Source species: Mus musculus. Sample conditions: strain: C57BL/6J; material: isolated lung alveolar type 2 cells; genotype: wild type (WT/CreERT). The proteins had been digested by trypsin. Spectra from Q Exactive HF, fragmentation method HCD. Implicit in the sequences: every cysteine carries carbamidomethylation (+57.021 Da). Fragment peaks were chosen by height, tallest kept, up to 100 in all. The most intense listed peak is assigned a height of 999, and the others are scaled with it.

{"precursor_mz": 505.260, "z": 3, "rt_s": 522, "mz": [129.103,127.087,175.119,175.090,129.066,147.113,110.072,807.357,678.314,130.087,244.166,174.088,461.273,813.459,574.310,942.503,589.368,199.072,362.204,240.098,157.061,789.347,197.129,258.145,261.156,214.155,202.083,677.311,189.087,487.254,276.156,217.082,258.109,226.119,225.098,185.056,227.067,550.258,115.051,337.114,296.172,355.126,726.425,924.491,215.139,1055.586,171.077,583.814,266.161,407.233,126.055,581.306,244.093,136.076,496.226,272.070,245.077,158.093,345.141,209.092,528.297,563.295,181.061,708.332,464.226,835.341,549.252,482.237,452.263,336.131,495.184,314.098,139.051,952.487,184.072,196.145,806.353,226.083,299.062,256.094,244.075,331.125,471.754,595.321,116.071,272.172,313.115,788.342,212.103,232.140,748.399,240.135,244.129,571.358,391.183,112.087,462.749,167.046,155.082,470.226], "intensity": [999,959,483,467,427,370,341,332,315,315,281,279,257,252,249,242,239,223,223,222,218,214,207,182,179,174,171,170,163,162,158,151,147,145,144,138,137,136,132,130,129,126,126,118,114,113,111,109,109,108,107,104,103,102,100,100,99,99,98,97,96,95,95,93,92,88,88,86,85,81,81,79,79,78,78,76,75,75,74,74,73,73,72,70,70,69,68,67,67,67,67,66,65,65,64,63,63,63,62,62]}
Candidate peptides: {"NSEQIESHKVTNK": 0.99}
PTMs: none; Chemical formula: C62H104N20O24; Share of listed intensity explained: 35%; Bonds covered: 11 of 12; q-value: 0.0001; Neutral mass: 1512.758 Da; Residues the ladder does not order: N1-S2
Assignments: 110.072 [imm H]; 129.103 [y(1)-H2O+]; 130.087 [y(1)-NH3+]; 147.113 [y(1)+]; 174.088 [a(2)+]; 184.072 [b(2)-H2O+]; 185.056 [b(2)-NH3+]; 202.083 [b(2)+]; 244.129 [y(2)-NH3+]; 261.156 [y(2)+]; 313.115 [b(3)-H2O+]; 314.098 [b(3)-NH3+]; 331.125 [b(3)+]; 345.141 [internal-SEQ]; 362.204 [y(3)+]; 407.233 [y(7)++]; 452.263 [internal-SHKV]; 461.273 [y(4)+]; 462.749 [y(8)-H2O++]; 471.754 [y(8)++]; 482.237 [internal-ESHK]; 528.297 [y(9)++]; 571.358 [y(5)-H2O+]; 583.814 [y(10)-NH3++]; 589.368 [y(5)+]; 726.425 [y(6)+]; 788.342 [b(7)+]; 813.459 [y(7)+]; 924.491 [y(8)-H2O+]; 942.503 [y(8)+]; 1055.586 [y(9)+]